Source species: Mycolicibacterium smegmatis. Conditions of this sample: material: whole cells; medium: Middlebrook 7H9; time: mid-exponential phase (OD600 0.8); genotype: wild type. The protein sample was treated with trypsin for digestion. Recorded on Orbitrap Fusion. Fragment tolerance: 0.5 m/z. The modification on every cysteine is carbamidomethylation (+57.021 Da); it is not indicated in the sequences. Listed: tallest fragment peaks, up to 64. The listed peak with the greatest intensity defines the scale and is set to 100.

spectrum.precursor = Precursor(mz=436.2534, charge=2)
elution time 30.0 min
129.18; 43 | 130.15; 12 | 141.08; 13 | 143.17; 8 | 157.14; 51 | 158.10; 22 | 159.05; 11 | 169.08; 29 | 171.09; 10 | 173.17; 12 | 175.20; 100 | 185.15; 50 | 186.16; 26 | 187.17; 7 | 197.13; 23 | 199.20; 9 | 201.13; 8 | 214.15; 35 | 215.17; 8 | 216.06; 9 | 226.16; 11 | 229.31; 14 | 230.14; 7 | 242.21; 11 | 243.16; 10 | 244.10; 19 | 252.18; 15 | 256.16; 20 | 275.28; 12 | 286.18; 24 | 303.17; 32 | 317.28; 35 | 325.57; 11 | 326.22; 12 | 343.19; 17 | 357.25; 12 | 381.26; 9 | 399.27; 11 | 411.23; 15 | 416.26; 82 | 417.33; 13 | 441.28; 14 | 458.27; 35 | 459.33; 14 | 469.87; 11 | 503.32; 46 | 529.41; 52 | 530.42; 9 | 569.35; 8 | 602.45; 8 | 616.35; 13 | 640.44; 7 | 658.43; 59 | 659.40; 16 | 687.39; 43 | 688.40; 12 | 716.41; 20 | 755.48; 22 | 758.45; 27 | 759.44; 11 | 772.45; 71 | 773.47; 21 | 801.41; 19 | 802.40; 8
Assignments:
  175.20 y1 +R
  303.17 y2 +Q
  416.26 y3 +L
  529.41 y4 +L
  658.43 y5 +E
  772.45 y6 +N
  214.15 b2 +VN
  343.19 b3 +E
  569.35 b5 +LL
  157.14 y1-18
  286.18 y2-17
  399.27 y3-17
  640.44 y5-18
  755.48 y6-17
  197.13 b2-17
  326.22 b3-17
  417.33 y3 isotope
  530.42 y4 isotope
  659.40 y5 isotope
  773.47 y6 isotope
Rank 1: VNELLQR
Chance of being right: 99%
Mods: none | Chemical formula: C37H66N12O12 | Monoisotopic mass: 870.4923 Da | Error: -0.1 ppm | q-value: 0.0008 | Protein match: Uracil-DNA glycosylase (ung, A0QV01) | Residues: 210-216 | Observed mass: 870.492 Da | Order taken from the database: none